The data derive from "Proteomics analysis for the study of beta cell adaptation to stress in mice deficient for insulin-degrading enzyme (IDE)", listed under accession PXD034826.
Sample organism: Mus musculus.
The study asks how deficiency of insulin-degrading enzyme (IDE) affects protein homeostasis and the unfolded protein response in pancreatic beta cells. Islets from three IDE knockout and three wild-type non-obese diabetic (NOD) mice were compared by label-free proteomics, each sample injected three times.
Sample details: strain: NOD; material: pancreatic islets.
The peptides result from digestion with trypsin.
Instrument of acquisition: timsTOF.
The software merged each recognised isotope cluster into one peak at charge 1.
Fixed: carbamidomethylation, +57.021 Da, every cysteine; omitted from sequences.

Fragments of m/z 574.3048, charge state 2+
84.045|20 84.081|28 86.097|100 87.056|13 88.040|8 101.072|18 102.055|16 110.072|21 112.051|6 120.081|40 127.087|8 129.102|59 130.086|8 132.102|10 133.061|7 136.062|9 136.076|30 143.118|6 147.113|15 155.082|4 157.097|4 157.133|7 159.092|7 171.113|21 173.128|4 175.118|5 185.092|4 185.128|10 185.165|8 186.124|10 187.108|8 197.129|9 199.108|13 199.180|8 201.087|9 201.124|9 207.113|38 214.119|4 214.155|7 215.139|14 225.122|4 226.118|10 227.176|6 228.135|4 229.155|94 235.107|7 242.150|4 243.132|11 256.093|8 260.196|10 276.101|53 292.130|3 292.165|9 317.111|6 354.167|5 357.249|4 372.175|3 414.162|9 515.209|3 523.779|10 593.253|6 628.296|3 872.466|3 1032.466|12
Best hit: TPSNDLYKPL, 99%
PTMs: none
Elemental formula: C52H82N12O17
Monoisotopic mass: 1146.5921 Da
Precursor mass error: +2.6 ppm
Explained intensity: 39%
Protein's organism: Mus musculus
Peptide ends: one end was not made by the enzyme
Residues the ladder does not order: S3-D5
Peak labels: 84.081 -> K-NH3 immonium, 86.097 -> L/I immonium, 87.056 -> N immonium, 88.040 -> D immonium, 132.102 -> y1, 136.076 -> Y immonium, 171.113 -> a2, 199.108 -> b2, 229.155 -> y2, 317.111 -> SND internal, 357.249 -> y3, 414.162 -> PSND internal, 515.209 -> b5, 523.779 -> y9^2, 628.296 -> b6